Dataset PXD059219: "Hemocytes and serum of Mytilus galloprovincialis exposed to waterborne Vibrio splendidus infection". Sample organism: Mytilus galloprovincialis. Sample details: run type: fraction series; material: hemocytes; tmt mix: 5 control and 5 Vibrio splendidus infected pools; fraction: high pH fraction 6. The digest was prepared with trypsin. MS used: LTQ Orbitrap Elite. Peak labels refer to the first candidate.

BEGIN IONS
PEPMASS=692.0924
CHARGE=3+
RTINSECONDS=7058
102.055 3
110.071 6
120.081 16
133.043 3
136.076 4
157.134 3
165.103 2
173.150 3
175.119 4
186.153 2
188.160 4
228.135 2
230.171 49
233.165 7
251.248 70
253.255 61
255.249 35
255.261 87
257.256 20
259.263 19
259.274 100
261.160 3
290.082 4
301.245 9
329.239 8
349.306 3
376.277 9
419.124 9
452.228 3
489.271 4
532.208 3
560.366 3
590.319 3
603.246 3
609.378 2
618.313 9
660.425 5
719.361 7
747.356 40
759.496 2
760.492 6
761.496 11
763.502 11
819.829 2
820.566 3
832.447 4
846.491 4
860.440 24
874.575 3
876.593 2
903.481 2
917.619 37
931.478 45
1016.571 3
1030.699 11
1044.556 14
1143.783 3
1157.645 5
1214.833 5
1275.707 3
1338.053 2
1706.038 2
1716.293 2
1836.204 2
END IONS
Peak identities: y1 +K(tmt) (376.28); y3 +SK(tmt) (820.57); y4 +P (917.62); y5 +L (1030.70); y6 +I (1143.78); y7 +A (1214.83); b1 +(tmt)-V (329.24); b2 +C(cam) (489.27); b3 +E (618.31); b4 +E (747.36); b5 +I (860.44); b6 +A (931.48); b7 +I (1044.56); b8 +L (1157.65); a1 (301.25); a3 (590.32); a4 (719.36); a5 (832.45); a6 (903.48); a7 (1016.57); int C(cam)EE (419.12); int C(cam)EEI (532.21); immonium E (102.06); immonium C(cam) (133.04); cleaved tag (230.17)
Best match: (tmt)-VC(cam)EEIAILPSK(tmt)K(tmt)
Reliability: confident
Mods: a TMT 6/10/11-plex tag on the N-terminus, carbamidomethylation on C2, a TMT 6/10/11-plex tag on K11 and a TMT 6/10/11-plex tag on K12 | Precursor mass error: +3.7 ppm | Share of listed intensity explained: 37% | Backbone bonds with an ion: 10 of 11 | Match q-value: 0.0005 | From protein: Small ribosomal subunit protein eS17 (MGAL_10B054150, A0A8B6CSI5) | Residues: 34-45 | Protein's organism: Mytilus galloprovincialis | Measured neutral mass: 2073.255 Da | Residues the ladder does not order: S10-K11